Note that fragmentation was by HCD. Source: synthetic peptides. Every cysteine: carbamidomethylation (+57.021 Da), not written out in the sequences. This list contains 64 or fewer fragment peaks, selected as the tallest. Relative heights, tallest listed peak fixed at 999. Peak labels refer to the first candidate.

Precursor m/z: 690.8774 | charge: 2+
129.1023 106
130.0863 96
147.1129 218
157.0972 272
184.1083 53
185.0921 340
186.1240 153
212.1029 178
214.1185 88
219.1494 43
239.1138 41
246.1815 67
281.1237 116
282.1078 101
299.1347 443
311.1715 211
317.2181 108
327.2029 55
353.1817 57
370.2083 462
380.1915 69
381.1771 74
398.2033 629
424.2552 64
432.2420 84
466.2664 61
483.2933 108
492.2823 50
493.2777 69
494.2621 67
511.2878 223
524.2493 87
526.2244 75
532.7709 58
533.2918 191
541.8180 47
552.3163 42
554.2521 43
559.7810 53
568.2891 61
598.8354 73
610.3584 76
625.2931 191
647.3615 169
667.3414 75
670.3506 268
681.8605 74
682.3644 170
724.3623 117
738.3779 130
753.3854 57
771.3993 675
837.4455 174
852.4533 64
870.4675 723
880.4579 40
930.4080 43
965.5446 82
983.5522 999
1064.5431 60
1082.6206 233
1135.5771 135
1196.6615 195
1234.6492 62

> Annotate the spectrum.
| m/z | ion |
|---|---|
| 129.1023 | y1-18 |
| 130.0863 | y1-17 |
| 147.1129 | y1 |
| 157.0972 | a2 |
| 184.1083 | int PN-28 |
| 185.0921 | b2 |
| 186.1240 | int NV-28 |
| 212.1029 | int PN |
| 214.1185 | int NV |
| 239.1138 | int TH |
| 246.1815 | y2 |
| 281.1237 | b3-18 |
| 282.1078 | b3-17 |
| 299.1347 | b3 |
| 311.1715 | int PNV |
| 317.2181 | y3 |
| 327.2029 | int NVL |
| 370.2083 | a4 |
| 380.1915 | b4-18 |
| 381.1771 | b4-17 |
| 398.2033 | b4 |
| 424.2552 | int PNVL |
| 432.2420 | y4 |
| 483.2933 | a5 |
| 492.2823 | y9^2+ |
| 493.2777 | b5-18 |
| 494.2621 | b5-17 |
| 511.2878 | b5 |
| 532.7709 | b10^2+ |
| 533.2918 | y5 |
| 541.8180 | y10^2+ |
| 559.7810 | b11-17^2+ |
| 568.2891 | b11^2+ |
| 598.8354 | y11^2+ |
| 610.3584 | b6 |
| 647.3615 | y12^2+ |
| 670.3506 | y6 |
| 682.3644 | prec-17^2+ |
| 753.3854 | y7-18 |
| 771.3993 | y7 |
| 852.4533 | y8-18 |
| 870.4675 | y8 |
| 965.5446 | y9-18 |
| 983.5522 | y9 |
| 1064.5431 | b10 |
| 1082.6206 | y10 |
| 1135.5771 | b11 |
| 1196.6615 | y11 |
| 1234.6492 | b12 |

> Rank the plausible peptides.
SPNVLVTHTDAVK (99%)

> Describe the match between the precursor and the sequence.
That is an error of -0.5 ppm, since the calculated m/z is 690.8777.